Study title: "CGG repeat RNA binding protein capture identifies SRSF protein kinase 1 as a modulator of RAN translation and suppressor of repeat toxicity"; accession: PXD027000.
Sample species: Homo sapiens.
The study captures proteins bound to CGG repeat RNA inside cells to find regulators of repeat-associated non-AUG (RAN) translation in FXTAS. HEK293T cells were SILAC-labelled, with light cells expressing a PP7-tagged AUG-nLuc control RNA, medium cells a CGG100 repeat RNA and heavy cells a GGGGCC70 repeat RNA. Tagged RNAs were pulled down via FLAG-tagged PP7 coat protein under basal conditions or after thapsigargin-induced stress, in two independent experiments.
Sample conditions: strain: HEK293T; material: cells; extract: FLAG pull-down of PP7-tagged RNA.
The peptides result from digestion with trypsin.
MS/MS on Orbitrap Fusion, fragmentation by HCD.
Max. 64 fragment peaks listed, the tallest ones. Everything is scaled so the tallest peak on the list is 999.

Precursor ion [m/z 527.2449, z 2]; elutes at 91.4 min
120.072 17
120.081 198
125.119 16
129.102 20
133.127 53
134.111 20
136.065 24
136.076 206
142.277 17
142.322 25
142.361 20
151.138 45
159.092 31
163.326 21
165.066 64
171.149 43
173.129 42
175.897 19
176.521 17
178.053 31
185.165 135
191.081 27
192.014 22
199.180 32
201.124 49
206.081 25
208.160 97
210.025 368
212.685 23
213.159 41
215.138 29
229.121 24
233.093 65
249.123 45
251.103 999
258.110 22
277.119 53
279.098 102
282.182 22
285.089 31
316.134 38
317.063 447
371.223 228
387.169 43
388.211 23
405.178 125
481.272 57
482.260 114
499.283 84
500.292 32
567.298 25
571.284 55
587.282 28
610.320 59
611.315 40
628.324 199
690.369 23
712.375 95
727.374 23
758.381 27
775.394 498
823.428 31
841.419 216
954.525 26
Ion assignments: F immonium at 120.081, y1-H2O at 133.127, y1-NH3 at 134.111, Y immonium at 136.076, y1 at 151.138, y2 at 208.160, int FE-CO at 249.123, a2 at 251.103, int EQ at 258.110, int FE at 277.119, b2 at 279.098, y3 at 371.223, int FEQ-H2O at 387.169, int FEQ at 405.178, y4-H2O at 481.272, y4-NH3 at 482.260, y4 at 499.283, y5-H2O at 610.320, y5 at 628.324, y6 at 775.394
Call: DYFEQYGK(+4.03)
Reliability: 99%
Other contenders: none
Elemental formula: C49H60[2H]4N10O16
Mass error: -0.0 ppm
Matched intensity: 57%
Bond coverage: 6 of 7
Precursor neutral mass: 1052.475 Da
Order not shown by the fragments: D1-Y2